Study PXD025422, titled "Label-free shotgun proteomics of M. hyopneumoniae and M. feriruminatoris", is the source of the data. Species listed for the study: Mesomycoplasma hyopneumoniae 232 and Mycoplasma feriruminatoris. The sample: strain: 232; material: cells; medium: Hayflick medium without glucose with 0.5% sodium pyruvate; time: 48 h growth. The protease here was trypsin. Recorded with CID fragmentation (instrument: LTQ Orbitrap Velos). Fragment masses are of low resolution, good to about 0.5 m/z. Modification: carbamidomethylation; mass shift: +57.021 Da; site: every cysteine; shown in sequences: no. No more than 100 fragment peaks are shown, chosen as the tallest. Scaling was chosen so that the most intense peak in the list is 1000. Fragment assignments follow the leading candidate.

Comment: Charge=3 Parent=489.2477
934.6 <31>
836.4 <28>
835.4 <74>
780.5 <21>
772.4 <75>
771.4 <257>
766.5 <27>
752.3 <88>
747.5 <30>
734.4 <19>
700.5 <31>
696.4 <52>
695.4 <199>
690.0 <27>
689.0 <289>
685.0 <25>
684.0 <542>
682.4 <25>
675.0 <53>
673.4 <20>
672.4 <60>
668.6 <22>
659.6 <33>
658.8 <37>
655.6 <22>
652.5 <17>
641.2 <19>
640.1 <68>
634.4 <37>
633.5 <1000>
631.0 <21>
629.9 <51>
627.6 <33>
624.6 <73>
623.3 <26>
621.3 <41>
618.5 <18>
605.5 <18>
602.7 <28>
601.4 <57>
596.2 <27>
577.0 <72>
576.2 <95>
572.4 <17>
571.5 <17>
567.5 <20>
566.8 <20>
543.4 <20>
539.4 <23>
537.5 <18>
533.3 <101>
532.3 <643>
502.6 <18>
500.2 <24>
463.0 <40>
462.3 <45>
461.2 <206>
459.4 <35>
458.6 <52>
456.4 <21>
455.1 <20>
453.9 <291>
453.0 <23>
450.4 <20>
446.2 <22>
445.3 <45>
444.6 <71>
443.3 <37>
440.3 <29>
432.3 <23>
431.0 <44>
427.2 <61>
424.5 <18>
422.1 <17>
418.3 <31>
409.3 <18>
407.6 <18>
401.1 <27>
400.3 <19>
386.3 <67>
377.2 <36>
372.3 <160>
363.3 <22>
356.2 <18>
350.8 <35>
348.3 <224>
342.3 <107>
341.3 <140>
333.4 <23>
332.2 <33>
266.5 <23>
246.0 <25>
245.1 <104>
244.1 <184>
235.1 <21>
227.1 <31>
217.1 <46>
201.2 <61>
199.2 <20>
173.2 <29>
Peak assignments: 332.2 [y3 +NAK], 461.2 [y4 +E], 532.3 [y5 +A], 695.4 [y6 +Y], 348.3 [y6^2], 766.5 [y7 +A], 633.5 [y11^2], 684.0 [y12^2 +T], 700.5 [b6], 771.4 [b7 +A], 934.6 [b8 +Y], 443.3 [y4-H2O], 173.2 [a2], 462.3 [y4 M+1], 533.3 [y5 M+1], 696.4 [y6 M+1], 772.4 [b7 M+1]
Best match: VTIRDDAYAENAK - secure, 99%
Modifications: none
Molecular formula: C62H100N18O23
Calculated mass: 1464.7209 Da
Error: +0.3 ppm
Matched intensity: 48%
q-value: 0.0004
Order taken from the database: I3-D6, N11-K13